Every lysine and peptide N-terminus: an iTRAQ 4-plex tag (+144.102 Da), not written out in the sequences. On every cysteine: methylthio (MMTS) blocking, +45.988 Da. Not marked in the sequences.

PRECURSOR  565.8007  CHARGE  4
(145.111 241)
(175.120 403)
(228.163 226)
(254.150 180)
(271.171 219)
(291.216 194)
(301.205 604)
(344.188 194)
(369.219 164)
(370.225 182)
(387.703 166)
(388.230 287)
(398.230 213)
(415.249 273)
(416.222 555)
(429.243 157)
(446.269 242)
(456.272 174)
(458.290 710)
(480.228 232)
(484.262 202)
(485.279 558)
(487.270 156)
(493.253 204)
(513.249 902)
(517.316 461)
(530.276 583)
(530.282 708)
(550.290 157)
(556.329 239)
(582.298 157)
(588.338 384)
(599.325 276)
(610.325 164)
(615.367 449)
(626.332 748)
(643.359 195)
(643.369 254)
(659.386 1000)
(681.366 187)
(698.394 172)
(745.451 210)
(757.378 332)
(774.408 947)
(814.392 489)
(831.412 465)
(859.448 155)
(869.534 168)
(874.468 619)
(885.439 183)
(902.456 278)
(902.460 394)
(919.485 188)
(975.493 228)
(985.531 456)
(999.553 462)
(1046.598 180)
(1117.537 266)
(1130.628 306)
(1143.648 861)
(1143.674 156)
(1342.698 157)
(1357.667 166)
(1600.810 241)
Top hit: NRDLMGATNPKDAAAGTIR
Probability: 99%
Mods: only the fixed ones | Monoisotopic mass: 2259.1997 Da | Error: -11.5 ppm | Share of listed intensity explained: 63% | Backbone bonds with an ion: 13 of 18 | Stretches of unproven order: N1-R2, T8-N9, K11-D12, G16-I18
Marked peaks:
(145.111 241) [n/a]
(175.120 403) [y1]
(228.163 226) [n/a]
(254.150 180) [n/a]
(271.171 219) [y2-NH3]
(291.216 194) [n/a]
(301.205 604) [n/a]
(344.188 194) [n/a]
(369.219 164) [n/a]
(370.225 182) [n/a]
(387.703 166) [b5++]
(388.230 287) [KD internal]
(398.230 213) [b2-NH3]
(415.249 273) [b2]
(416.222 555) [b6++]
(429.243 157) [y4-NH3]
(446.269 242) [y4]
(456.272 174) [n/a]
(458.290 710) [n/a]
(480.228 232) [n/a]
(484.262 202) [n/a]
(485.279 558) [PKD internal]
(487.270 156) [n/a]
(493.253 204) [b8-H2O++]
(513.249 902) [b3-NH3]
(517.316 461) [y5]
(530.276 583) [n/a]
(530.282 708) [b3]
(550.290 157) [n/a]
(556.329 239) [n/a]
(582.298 157) [n/a]
(588.338 384) [y6]
(599.325 276) [NPKD internal]
(610.325 164) [n/a]
(615.367 449) [a4]
(626.332 748) [b4-NH3]
(643.359 195) [n/a]
(643.369 254) [b4]
(659.386 1000) [y7]
(681.366 187) [n/a]
(698.394 172) [PKDAAA internal]
(745.451 210) [n/a]
(757.378 332) [b5-NH3]
(774.408 947) [b5]
(814.392 489) [b6-NH3]
(831.412 465) [b6]
(859.448 155) [n/a]
(869.534 168) [n/a]
(874.468 619) [a7]
(885.439 183) [b7-NH3]
(902.456 278) [n/a]
(902.460 394) [b7]
(919.485 188) [n/a]
(975.493 228) [n/a]
(985.531 456) [n/a]
(999.553 462) [n/a]
(1046.598 180) [y9]
(1117.537 266) [b9]
(1130.628 306) [n/a]
(1143.648 861) [y10]
(1143.674 156) [n/a]
(1342.698 157) [n/a]
(1357.667 166) [n/a]
(1600.810 241) [y15-NH3]

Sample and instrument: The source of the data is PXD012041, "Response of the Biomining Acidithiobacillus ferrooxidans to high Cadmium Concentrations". Species of origin: Acidithiobacillus ferrooxidans ATCC 53993. Sample details: strain: ATCC 53993; material: cells; itraq mix: control (114), adapted to 100 mM CdSO4 (115), 60 min shock in 75 mM CdSO4 (116). Digestion of the proteins employed trypsin. Measurements were performed with TripleTOF 5600 as the instrument.